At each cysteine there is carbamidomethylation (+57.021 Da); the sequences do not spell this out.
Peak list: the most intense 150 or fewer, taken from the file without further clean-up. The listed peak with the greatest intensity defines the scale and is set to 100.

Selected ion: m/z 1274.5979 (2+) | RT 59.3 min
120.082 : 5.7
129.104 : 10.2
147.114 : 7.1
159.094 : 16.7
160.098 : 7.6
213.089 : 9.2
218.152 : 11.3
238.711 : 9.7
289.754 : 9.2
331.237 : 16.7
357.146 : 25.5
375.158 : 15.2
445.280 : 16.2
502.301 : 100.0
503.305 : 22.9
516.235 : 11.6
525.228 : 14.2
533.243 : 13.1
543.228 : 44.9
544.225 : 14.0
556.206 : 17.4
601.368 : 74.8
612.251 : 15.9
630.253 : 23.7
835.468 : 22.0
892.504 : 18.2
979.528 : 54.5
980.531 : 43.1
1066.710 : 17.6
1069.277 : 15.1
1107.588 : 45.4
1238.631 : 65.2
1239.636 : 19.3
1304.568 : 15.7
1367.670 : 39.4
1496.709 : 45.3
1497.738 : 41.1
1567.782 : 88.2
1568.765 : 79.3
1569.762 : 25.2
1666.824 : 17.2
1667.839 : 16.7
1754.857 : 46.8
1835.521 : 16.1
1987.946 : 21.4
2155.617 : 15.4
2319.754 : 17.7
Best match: GSETWSFSVAEEMQSGSFVGNLAK (confident)
Mods: none
Molecular formula: C111H166N28O39S
Theoretical neutral mass: 2547.1588 Da
Matched intensity: 61%
Protein: Protocadherin beta-11 (PCDHB11, Q9Y5F2)
Protein positions: 27-50
Species: Homo sapiens
Precursor neutral mass: 2547.181 Da
Order not shown by the fragments: G1-T4, S6-S8, V9-A10, S17-F18
Peak labels: 502.301 (y5), 601.368 (y6), 1238.631 (y12), 979.528 (y10), 1107.588 (y11), 1496.709 (y14), 543.228 (b5-18), 980.531 (y10+i), 1367.670 (y13), 357.146 (b4-18), 630.253 (b6-18), 503.305 (y5+i), 835.468 (y8), 1987.946 (y19), 1239.636 (y12+i), 892.504 (y9), 1666.824 (y16), 1667.839 (y16+i), 159.094 (imm. W), 331.237 (y3), 445.280 (y4), 375.158 (b4), 218.152 (y2), 129.104 (y1-18), 147.114 (y1), 120.082 (imm. F)

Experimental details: Species: Homo sapiens. Fragmentation method: HCD.